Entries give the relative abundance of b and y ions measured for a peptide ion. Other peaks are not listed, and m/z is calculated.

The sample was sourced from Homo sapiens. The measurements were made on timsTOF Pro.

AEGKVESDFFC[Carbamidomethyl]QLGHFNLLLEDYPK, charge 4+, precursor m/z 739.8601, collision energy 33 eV
244.166 52 y2
386.203 38 b4
407.229 36 y3
408.690 51 b8(2+)
439.237 95 y7(2+)
482.225 50 b9(2+)
485.272 59 b5
522.256 51 y4
555.759 73 b10(2+)
614.314 63 b6
651.298 86 y5
694.864 23 y11(2+)
723.375 57 y12(2+)
764.383 100 y6
779.917 47 y13(2+)
816.373 47 b8
843.946 43 y14(2+)
877.467 54 y7
923.961 57 y15(2+)
963.442 30 b9
983.941 53 b17(2+)
990.551 7 y8
997.496 33 y16(2+)
1040.483 55 b18(2+)
1071.030 59 y17(2+)
1097.025 33 b19(2+)
1110.510 49 b10

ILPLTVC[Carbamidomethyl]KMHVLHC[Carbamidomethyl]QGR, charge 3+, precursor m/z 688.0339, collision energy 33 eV
227.175 59 b2
569.274 75 y9(2+)
713.337 90 y11(2+)
762.871 100 y12(2+)
813.395 70 y13(2+)
918.463 64 y15(2+)

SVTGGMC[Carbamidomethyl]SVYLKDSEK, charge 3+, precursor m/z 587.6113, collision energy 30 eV
288.155 41 b3
363.187 37 y3
402.198 37 b5
441.732 11 y7(2+)
478.214 24 y4
533.239 51 b6
606.309 29 y5
614.798 31 y10(2+)
642.310 13 b12(2+)
680.318 35 y11(2+)
693.269 16 b7
708.828 22 y12(2+)
719.393 51 y6
737.339 40 y13(2+)
787.863 100 y14(2+)
882.457 60 y7
981.525 19 y8
1068.557 28 y9
1228.588 23 y10

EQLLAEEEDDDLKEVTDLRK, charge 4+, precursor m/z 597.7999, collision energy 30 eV
303.214 32 y2
371.193 62 b3
416.298 78 y3
484.277 59 b4
494.793 31 y8(2+)
531.325 45 y4
551.335 45 y9(2+)
555.314 21 b5
608.848 73 y10(2+)
632.373 56 y5
666.362 30 y11(2+)
684.356 29 b6
723.875 39 y12(2+)
731.441 12 y6
788.397 62 y13(2+)
852.918 100 y14(2+)
860.484 44 y7
917.439 46 y15(2+)
952.958 41 y16(2+)
988.579 32 y8
1009.500 30 y17(2+)
1101.663 40 y9

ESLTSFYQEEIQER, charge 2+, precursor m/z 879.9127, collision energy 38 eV
304.162 51 y2
330.166 39 b3
431.214 79 b4
432.220 100 y3
518.246 46 b5
545.304 75 y4
665.314 34 b6
674.347 84 y5
803.389 31 y6
828.377 27 b7
931.448 37 y7
956.436 23 b8
1085.479 11 b9
1094.511 42 y8
1214.521 25 b10
1241.580 31 y9
1327.605 17 b11
1328.612 22 y10
1429.659 10 y11

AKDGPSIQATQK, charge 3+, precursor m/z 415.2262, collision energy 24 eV
275.171 100 y2
315.166 51 b3
372.188 63 b4
376.219 98 y3
447.256 89 y4
556.273 75 b6
575.315 73 y5
688.399 64 y6

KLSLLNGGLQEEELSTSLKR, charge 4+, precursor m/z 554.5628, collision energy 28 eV
252.169 76 y4(2+)
302.692 54 y5(2+)
303.214 34 y2
329.218 36 b3
335.218 59 b6(2+)
346.208 54 y6(2+)
363.729 82 b7(2+)
392.240 70 b8(2+)
402.751 49 y7(2+)
416.298 40 y3
442.302 54 b4
467.272 41 y8(2+)
503.330 44 y4
531.793 71 y9(2+)
555.386 66 b5
596.314 41 y10(2+)
604.378 73 y5
660.344 57 y11(2+)
669.429 57 b6
691.410 100 y6
716.886 50 y12(2+)
745.396 100 y13(2+)
773.907 48 y14(2+)
783.472 49 b8
804.494 70 y7
896.556 63 b9
933.536 19 y8
1024.615 48 b10
1062.579 43 y9
1191.622 20 y10

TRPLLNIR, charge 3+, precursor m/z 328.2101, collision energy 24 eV
258.156 34 b2
288.203 67 y2
355.209 17 b3
402.246 100 y3
441.288 43 y7(2+)
468.293 78 b4
515.330 42 y4
581.377 32 b5
628.414 51 y5

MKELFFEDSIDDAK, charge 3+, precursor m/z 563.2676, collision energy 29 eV
218.150 60 y2
324.664 5 y6(2+)
382.177 21 y7(2+)
389.185 20 b3
448.204 59 y4
502.269 15 b4
520.233 41 y9(2+)
561.288 30 y5
648.320 54 y6
649.338 15 b5
650.309 20 y11(2+)
763.347 100 y7
778.878 31 y13(2+)
796.406 21 b6
892.389 32 y8
925.449 13 b7
1039.458 16 y9
1040.476 30 b8

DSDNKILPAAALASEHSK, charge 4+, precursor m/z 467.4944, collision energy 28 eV
318.093 58 b3
371.204 77 y3
386.203 62 y7(2+)
432.136 34 b4
500.246 35 y4
560.231 51 b5
587.278 39 y5
605.327 10 b12(2+)
658.315 55 y6
673.315 100 b6
771.400 29 y7
786.399 27 b7
842.437 21 y8
913.474 35 y9
984.511 10 y10

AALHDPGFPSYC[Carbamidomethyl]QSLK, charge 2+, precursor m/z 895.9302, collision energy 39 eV
260.197 61 y2
393.224 51 b4
475.287 54 y4
508.251 100 b5
605.304 59 b6
662.326 30 b7
798.381 46 y6
809.394 43 b8
982.466 45 y8
1129.535 28 y9
1283.609 36 y11
1398.636 26 y12